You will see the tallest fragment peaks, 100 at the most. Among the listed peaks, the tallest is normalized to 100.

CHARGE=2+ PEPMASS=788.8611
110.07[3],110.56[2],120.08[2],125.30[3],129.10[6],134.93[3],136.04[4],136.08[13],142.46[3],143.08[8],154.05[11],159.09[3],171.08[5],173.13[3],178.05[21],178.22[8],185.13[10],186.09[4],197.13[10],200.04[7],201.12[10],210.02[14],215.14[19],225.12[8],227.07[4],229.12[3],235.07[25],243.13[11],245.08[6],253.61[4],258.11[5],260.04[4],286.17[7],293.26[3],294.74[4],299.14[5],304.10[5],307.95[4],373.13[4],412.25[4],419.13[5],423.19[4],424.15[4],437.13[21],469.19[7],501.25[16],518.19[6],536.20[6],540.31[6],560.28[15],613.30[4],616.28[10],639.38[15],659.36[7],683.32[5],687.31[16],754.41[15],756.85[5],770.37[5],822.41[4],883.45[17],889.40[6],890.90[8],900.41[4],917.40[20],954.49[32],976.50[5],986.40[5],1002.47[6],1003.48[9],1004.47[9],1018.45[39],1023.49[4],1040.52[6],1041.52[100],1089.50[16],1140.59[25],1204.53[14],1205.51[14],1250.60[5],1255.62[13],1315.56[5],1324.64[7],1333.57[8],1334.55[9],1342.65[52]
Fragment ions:
b2-CH4SO	171.08
y1	185.13
ED-H2O internal	227.07
b2	235.07
ED internal	245.08
b3-CH4SO	258.11
b3-H2O	304.10
y3	412.25
b4-H2O	419.13
b4	437.13
b5-H2O	518.19
b5	536.20
y4	540.31
y5	639.38
y6	754.41
y7	883.45
y8	954.49
y9	1041.52
y10	1140.59
y11	1255.62
y12-H2O	1324.64
y12	1342.65
Suggested sequence: SM(ox)SDVSAEDVQNLR(+10)
Match confidence: 0.99
Calculated mass: 1575.7074 Da
Backbone bonds with an ion: 11 of 13
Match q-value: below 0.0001

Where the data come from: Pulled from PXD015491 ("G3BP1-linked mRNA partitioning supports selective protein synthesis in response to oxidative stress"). Sample origin: Homo sapiens. Sample conditions: strain: PC-3; material: cells; extract: streptavidin pull-down of APEX-biotinylated proteins; silac mix: light empty-vector APEX control and heavy APEX-G3BP1. Protease used: trypsin. The peptide ions were fragmented by HCD; the mass spectrometer was Orbitrap Fusion Lumos.